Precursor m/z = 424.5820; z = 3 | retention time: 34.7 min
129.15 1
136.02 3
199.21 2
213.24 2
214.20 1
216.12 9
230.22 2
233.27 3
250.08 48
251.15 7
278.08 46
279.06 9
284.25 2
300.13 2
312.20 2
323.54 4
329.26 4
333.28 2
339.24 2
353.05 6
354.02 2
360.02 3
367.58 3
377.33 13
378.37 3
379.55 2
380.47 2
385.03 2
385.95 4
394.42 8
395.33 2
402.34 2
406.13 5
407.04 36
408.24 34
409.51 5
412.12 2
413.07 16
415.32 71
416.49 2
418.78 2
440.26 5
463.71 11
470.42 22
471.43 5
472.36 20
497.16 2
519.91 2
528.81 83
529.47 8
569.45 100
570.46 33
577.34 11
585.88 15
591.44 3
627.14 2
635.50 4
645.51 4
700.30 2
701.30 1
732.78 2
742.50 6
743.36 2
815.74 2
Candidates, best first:
  TNIQGIADALKK (prob. 99%)
Modifications: none | Formula: C55H98N16O18 | Calculated monoisotopic mass: 1270.7245 Da | Matched intensity: 26% | Observed mass: 1270.724 Da | Residues whose order the peaks leave open: Q4-I6, A7-D8, A9-K12
Assignments: 528.81 [y10 2+], 407.04 [b8 2+], 472.36 [y9 2+], 585.88 [y11 2+], 463.71 [y9-H2O 2+ or y9-NH3 2+], 216.12 [b2], 440.26 [b4-NH3], 645.51 [y6], 329.26 [b3], 497.16 [b5-NH3]

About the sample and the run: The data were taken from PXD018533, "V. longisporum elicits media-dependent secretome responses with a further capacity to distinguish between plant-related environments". This sample is of Verticillium longisporum origin. Protease for the digest: trypsin. Which instrument and fragmentation? LTQ Orbitrap Velos and CID. The fragment scans are low resolution (about ±0.5 m/z).